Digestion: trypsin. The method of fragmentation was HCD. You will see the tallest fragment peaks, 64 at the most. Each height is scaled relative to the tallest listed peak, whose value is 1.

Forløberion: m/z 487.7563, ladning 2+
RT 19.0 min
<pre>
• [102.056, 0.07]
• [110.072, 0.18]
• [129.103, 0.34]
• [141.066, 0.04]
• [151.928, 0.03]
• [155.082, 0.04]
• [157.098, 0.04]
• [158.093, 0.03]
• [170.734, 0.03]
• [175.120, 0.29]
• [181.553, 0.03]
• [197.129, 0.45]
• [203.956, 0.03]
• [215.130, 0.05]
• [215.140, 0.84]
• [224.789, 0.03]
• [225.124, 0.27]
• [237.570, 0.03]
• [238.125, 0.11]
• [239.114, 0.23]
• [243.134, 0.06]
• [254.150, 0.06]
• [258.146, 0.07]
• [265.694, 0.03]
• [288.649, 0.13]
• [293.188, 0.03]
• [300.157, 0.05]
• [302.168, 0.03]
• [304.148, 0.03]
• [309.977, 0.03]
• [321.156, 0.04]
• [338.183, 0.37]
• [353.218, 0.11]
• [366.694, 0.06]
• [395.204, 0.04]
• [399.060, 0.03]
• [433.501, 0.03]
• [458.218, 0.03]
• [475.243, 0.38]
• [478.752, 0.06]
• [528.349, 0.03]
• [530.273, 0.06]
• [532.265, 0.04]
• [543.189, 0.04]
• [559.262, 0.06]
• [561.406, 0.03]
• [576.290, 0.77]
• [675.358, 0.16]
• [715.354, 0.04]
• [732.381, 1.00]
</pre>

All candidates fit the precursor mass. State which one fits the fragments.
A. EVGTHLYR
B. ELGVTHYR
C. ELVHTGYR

The answer is B.

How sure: 0.99
Assigned peaks:
mz,ion
102.056,a1
110.072,Imm-H
129.103,int GV-CO
157.098,int GV
158.093,y1-NH3
175.120,y1
215.140,a2
225.124,b2-H2O
239.114,int TH
243.134,b2
258.146,int GVT
288.649,y4 2+
300.157,b3
321.156,y2-NH3
338.183,y2
366.694,y6 2+
395.204,int GVTH
458.218,y3-NH3
475.243,y3
478.752,parent-H2O 2+
559.262,y4-NH3
576.290,y4
675.358,y5
715.354,y6-NH3
732.381,y6